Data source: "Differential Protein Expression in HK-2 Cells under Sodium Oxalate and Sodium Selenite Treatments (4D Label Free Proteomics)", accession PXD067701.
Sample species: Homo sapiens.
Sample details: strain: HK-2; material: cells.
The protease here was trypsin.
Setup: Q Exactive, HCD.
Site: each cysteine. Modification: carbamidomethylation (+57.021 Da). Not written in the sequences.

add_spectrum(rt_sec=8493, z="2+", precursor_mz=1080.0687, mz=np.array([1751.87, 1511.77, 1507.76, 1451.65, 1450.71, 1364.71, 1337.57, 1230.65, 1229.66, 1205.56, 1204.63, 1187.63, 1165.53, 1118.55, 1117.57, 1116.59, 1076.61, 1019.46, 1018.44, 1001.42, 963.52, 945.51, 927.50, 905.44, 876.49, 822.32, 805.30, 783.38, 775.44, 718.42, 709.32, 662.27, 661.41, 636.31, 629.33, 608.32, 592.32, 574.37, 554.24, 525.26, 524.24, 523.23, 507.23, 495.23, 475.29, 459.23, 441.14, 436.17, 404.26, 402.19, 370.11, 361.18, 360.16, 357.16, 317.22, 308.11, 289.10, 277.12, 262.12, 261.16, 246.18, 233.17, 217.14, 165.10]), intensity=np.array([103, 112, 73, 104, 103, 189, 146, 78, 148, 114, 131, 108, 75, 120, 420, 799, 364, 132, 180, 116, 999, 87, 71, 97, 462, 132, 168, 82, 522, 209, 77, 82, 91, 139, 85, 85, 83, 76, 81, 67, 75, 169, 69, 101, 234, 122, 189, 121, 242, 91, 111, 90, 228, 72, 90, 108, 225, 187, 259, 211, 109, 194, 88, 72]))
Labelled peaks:
m/z 233.17: a2
m/z 261.16: b2
m/z 592.32: y5
m/z 1116.59: y10
m/z 1229.66: y11
m/z 1450.71: b12-H2O
m/z 1507.76: y13
m/z 1751.87: y15
Likeliest peptide: FIFPFDYLPAEQVCTIAK
Conf.: strong, 90%
Other contenders: nothing close
Monoisotopic mass: 2158.0809 Da; Precursor mass error: +19.4 ppm; Matched intensity: 16%; Protein: Dysferlin (DYSF, O75923); Protein positions: 1871-1888; Taxon: Homo sapiens